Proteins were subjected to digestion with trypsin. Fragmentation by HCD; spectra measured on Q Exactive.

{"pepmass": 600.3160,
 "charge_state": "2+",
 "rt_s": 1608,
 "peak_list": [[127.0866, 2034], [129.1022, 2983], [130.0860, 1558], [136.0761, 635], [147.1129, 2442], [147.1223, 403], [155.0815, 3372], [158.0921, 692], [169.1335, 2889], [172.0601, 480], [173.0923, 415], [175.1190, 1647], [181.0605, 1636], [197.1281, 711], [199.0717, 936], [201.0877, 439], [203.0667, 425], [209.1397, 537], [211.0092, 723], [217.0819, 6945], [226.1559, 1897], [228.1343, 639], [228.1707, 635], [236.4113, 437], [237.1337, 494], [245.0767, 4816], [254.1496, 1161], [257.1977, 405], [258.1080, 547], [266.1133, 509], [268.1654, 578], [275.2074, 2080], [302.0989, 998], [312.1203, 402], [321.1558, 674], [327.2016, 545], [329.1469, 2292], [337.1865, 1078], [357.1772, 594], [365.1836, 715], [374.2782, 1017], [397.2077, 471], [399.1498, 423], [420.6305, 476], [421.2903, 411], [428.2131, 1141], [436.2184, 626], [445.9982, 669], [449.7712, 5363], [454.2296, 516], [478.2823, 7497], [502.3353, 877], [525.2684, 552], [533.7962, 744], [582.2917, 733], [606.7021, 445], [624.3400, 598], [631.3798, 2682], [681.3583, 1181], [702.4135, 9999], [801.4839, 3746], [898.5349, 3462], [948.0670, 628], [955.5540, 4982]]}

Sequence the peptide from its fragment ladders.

Converting the precursor at m/z 600.3160 (2+) to neutral mass gives 1198.617 Da.

From the C-terminus, the y series, with water plus one proton (19.018) as its origin:
y1 147.1129: +128.0951 = K
y2 275.2074: +128.0945 = K
y3 374.2782: +99.0708 = V
y4 502.3353: +128.0571 = Q
y5 631.3798: +129.0445 = E
y6 702.4135: +71.0337 = A
y7 801.4839: +99.0704 = V
y8 898.5349: +97.0510 = P
y9 955.5540: +57.0191 = G
Last y -> MH+ (whole peptide): 244.07 = perhaps D + E, or M(+15.99) + P (order unknown)

b ions in order from the N-terminus, measured from a proton (1.007):
b2 245.0767: +244.0694 = perhaps D + E, or M(+15.99) + P (order unknown)
b3 302.0989: +57.0222 = G
b4 399.1498: +97.0509 = P

That gives (244.0694 Da)GPVAEQVKK; these steps do not settle the rest.

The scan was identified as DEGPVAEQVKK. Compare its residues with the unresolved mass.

The gap of 244.0694 is DE, calculated 244.070.
The peptide's calculated mass is 1198.619 Da.

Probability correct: 99%
Identified fragments:
127.0866 → internal GP-28
129.1022 → y1-18
130.0860 → y1-17
147.1129 → y1
155.0815 → internal GP
169.1335 → internal PV-28
173.0923 → internal AE-28
197.1281 → internal PV
201.0877 → internal AE
217.0819 → a2
228.1343 → internal QV
228.1707 → internal VK
245.0767 → b2
254.1496 → internal GPV
257.1977 → y2-18
258.1080 → internal EQ
268.1654 → internal PVA
275.2074 → y2
302.0989 → b3
329.1469 → internal AEQ
357.1772 → internal EQV
374.2782 → y3
397.2077 → internal PVAE
399.1498 → b4
428.2131 → internal VAEQ
449.7712 → y8^2
478.2823 → y9^2
502.3353 → y4
525.2684 → internal PVAEQ
533.7962 → y10-18^2
631.3798 → y5
702.4135 → y6
801.4839 → y7
898.5349 → y8
955.5540 → y9